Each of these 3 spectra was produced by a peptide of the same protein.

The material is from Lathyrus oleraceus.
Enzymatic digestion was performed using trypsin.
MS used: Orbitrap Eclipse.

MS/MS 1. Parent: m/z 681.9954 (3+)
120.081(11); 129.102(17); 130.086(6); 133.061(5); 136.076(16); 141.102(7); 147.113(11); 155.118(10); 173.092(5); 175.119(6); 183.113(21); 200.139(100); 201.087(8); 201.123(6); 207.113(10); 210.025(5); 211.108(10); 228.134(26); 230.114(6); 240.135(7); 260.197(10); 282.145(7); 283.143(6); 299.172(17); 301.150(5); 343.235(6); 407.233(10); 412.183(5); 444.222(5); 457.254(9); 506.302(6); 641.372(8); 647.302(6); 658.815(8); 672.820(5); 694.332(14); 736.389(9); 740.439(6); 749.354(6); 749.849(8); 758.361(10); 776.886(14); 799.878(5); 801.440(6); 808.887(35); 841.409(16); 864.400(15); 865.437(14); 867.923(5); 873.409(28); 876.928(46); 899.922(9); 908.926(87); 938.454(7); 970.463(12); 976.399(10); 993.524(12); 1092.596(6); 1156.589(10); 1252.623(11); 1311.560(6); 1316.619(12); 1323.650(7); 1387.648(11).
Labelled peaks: y1 at 147.113, y2 at 260.197, y3 at 407.233, y4 at 506.302, y6 at 736.389, y7 at 865.437, y8 at 993.524, y9 at 1156.589, y10 at 1316.619, y10++ at 658.815, y11 at 1387.648, y11++ at 694.332, y12++ at 758.361, y13++ at 808.887, y14++ at 873.409, y15++ at 908.926, b2 at 228.134, b3 at 299.172, y1-H2O at 129.102, y1-NH3 at 130.086, y3-CH4SO at 343.235, y7-CH4SO at 801.440, y9-CH4SO at 1092.596, y10-CH4SO at 1252.623, y12-H2O++ at 749.354, y12-NH3++ at 749.849, y13-CH4SO++ at 776.886, y13-H2O++ at 799.878, y14-CH4SO++ at 841.409, y14-H2O++ at 864.400, y15-CH4SO++ at 876.928, y15-H2O++ at 899.922, b2-NH3 at 211.108, b3-NH3 at 282.145, a2 at 200.139, internal AE-CO at 173.092, internal AE at 201.087, internal TQ at 230.114, internal TQA at 301.150, imm. Y at 136.076
Rank 1: NLAETQAC[Carbamidomethyl]YKETEVM[Oxidation]LK
ID confidence: very strong, 99%
Alternatives: nothing close

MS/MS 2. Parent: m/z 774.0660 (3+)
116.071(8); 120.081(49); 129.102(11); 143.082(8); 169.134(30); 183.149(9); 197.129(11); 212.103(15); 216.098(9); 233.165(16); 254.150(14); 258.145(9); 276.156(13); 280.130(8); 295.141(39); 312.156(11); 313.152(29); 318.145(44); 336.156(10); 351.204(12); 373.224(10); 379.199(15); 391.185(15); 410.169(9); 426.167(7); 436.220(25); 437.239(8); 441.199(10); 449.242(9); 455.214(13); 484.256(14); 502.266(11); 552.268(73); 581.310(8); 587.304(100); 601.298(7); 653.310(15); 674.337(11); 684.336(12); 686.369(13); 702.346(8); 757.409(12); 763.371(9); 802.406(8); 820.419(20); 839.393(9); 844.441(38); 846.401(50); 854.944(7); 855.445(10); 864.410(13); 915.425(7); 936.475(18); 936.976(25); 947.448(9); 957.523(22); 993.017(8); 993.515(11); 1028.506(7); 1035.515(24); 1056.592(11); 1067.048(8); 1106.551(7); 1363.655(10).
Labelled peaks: y2 at 276.156, y3 at 391.185, y5 at 587.304, y6 at 686.369, y7 at 757.409, y8 at 844.441, y9 at 957.523, y10 at 1056.592, y15++ at 854.944, y16++ at 936.475, y17++ at 993.017, b3 at 336.156, b4 at 449.242, b11 at 1363.655, y1-H2O at 129.102, y2-H2O at 258.145, b3-H2O at 318.145, internal PVD at 312.156, internal FDF at 410.169, internal YFD at 426.167, internal PVDE at 441.199, imm. F at 120.081, y15++ M+1 at 855.445, y16++ M+1 at 936.976, y17++ M+1 at 993.515
Rank 1: STFIYFDFDKVISAVPVDEK
ID confidence: very strong, 99%
Alternatives: nothing close

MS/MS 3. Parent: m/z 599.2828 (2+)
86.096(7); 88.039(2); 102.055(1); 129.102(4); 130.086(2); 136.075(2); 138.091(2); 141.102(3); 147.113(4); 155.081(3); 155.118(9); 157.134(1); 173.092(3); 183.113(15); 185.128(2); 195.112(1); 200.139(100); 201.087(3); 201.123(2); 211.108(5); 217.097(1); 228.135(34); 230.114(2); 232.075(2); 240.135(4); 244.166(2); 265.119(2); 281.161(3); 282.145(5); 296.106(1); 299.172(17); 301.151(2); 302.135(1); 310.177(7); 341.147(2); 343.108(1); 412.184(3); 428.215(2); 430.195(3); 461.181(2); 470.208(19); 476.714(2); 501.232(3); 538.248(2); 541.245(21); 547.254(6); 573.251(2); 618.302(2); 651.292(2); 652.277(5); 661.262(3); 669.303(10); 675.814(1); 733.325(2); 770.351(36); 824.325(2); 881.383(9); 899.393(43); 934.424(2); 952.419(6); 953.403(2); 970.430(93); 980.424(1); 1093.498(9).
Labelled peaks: y1 at 147.113, y2 at 310.177, y3 at 470.208, y4 at 541.245, y5 at 669.303, y6 at 770.351, y7 at 899.393, y8 at 970.430, b2 at 228.135, b3 at 299.172, b4 at 428.215, y1-H2O at 129.102, y1-NH3 at 130.086, y5-NH3 at 652.277, y7-H2O at 881.383, y8-H2O at 952.419, y8-NH3 at 953.403, y8-H2O++ at 476.714, b2-NH3 at 211.108, b3-H2O at 281.161, b3-NH3 at 282.145, a2 at 200.139, internal LA-CO at 157.134, internal AE-CO at 173.092, internal LA at 185.128, internal AE at 201.087, internal TQ at 230.114, internal AC[Carbamidomethyl] at 232.075, internal TQA at 301.151, internal AET at 302.135, internal AETQ at 430.195, internal TQAC[Carbamidomethyl] at 461.181, imm. L/I at 86.096, imm. E at 102.055, imm. Y at 136.075
Rank 1: NLAETQAC[Carbamidomethyl]YK
ID confidence: very strong, 99%
Alternatives: nothing close

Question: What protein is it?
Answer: Uncharacterized protein (KIW84_057006, A0A9D5AHJ7, Pisum sativum).

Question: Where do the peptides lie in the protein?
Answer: STFIYFDFDKVISAVPVDEK (157-176), NLAETQACYK (201-210), NLAETQACYKETEVMLK (201-217).

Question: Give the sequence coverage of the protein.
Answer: 16% of the sequence (37 out of 230 residues).